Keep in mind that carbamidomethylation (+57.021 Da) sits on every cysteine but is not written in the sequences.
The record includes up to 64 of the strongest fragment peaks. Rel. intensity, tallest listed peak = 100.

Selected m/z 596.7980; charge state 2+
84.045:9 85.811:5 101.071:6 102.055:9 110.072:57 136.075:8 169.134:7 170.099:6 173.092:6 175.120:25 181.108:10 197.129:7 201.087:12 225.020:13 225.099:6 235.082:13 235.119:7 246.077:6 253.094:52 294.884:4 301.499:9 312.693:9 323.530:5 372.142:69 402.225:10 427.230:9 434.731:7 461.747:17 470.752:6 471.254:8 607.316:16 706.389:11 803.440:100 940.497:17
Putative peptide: HDHPVYPTAR - 99%
Calculated mass: 1191.5785 Da; Matched intensity: 79%; Bonds covered: 5 of 9
Ion assignments:
84.045 9 ?
85.811 5 ?
101.071 6 ?
102.055 9 ?
110.072 57 immonium H
136.075 8 immonium Y
169.134 7 internal PV-CO
170.099 6 ?
173.092 6 internal TA
175.120 25 y1+
181.108 10 ?
197.129 7 internal PV
201.087 12 ?
225.020 13 ?
225.099 6 a2+
235.082 13 b2-H2O+
235.119 7 internal HP
246.077 6 ?
253.094 52 b2+
294.884 4 ?
301.499 9 ?
312.693 9 ?
323.530 5 ?
372.142 69 b3-H2O+
402.225 10 y7++
427.230 9 y4-NH3+
434.731 7 ?
461.747 17 y8-H2O++
470.752 6 y8++
471.254 8 ?
607.316 16 y5+
706.389 11 y6+
803.440 100 y7+
940.497 17 y8+

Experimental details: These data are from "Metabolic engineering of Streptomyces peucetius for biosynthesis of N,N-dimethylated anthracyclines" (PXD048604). Source species: Streptomyces peucetius subsp. caesius. Peptides were generated by digestion with trypsin. MS/MS on Q Exactive HF, fragmentation by HCD.